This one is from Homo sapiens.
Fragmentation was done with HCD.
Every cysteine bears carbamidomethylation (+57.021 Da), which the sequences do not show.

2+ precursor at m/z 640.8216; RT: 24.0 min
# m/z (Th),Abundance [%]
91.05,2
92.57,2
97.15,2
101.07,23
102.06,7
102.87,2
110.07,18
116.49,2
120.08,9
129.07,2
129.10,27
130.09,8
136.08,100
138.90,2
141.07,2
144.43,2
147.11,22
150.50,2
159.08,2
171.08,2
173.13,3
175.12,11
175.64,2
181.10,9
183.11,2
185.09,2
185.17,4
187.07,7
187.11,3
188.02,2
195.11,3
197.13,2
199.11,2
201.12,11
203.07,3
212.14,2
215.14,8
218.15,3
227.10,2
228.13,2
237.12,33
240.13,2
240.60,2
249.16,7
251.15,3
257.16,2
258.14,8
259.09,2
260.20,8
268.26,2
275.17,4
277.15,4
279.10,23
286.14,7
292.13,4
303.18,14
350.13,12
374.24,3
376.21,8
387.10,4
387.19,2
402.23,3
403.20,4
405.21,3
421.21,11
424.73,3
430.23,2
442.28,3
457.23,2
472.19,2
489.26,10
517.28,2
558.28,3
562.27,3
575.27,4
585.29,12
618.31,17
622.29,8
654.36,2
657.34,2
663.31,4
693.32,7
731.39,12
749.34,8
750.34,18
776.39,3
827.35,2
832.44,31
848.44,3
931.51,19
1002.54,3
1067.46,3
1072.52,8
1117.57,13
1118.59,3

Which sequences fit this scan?
  YN[Deamidated]AVTIEDVQK (prob. 99%)

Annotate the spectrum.
147.11  y1
275.17  y2
374.24  y3
489.26  y4
618.31  y5
731.39  y6
832.44  y7
931.51  y8
1002.54  y9
1117.57  y10
279.10  b2
350.13  b3
129.10  y1-H2O
130.09  y1-NH3
257.16  y2-H2O
258.14  y2-NH3
159.08  int. N[Deamidated]A-CO
173.13  int. VT-CO
183.11  int. VT-H2O
187.07  int. N[Deamidated]A
197.13  int. TI-H2O
201.12  int. VT
215.14  int. TI
228.13  int. VQ
286.14  int. N[Deamidated]AV
387.19  int. N[Deamidated]AVT
457.23  int. IEDV
101.07  immonium Q
102.06  immonium E
136.08  immonium Y

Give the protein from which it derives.
Phosphoserine aminotransferase (PSAT1, Q9Y617), residues 346 to 356.

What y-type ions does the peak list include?
y1, y2, y3, y4, y5, y6, y7, y8, y9 and y10.

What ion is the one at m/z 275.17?
You are looking at y2 at m/z 275.17, which corresponds to the last 2 residues (QK), charge 1+.

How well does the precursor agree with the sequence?
Against the calculated m/z of 640.8221, the error is -0.7 ppm.